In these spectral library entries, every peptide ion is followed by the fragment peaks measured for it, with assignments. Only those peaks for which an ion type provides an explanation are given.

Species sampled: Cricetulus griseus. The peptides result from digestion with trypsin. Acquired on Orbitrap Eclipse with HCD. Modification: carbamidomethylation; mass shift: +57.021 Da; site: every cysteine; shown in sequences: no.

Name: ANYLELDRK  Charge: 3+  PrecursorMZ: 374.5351
<peaks>
• 129.102 → 100 "y1-18",
• 130.086 → 33 "y1-17",
• 136.075 → 89 "immonium Y",
• 147.112 → 88 "y1",
• 169.061 → 21 "b2-17",
• 303.213 → 15 "y2",
• 321.683 → 15 "y5-18^2+",
• 387.228 → 22 "y6^2+",
• 468.762 → 20 "y7^2+",
• 517.266 → 28 "y8-17^2+",
• 531.325 → 27 "y4",
• 660.367 → 84 "y5",
• 773.453 → 37 "y6"
</peaks>
Chance of being right: 99%

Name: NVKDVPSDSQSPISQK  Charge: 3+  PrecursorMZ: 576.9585
<peaks>
• 186.123 → 42 "a2",
• 214.118 → 16 "b2",
• 258.144 → 9 "y2-17",
• 286.673 → 20 "y5^2+",
• 300.118 → 12 "int PSD",
• 343.196 → 14 "int VKD",
• 362.202 → 50 "y3",
• 428.214 → 12 "b8^2+",
• 457.236 → 12 "b4",
• 515.210 → 12 "int PSDSQ",
• 556.307 → 73 "b5",
• 572.338 → 80 "y5",
• 579.274 → 10 "b11^2+",
• 659.370 → 100 "y6",
• 770.396 → 12 "y7-17",
• 787.428 → 16 "y7",
• 874.467 → 14 "y8"
</peaks>
Chance of being right: 99%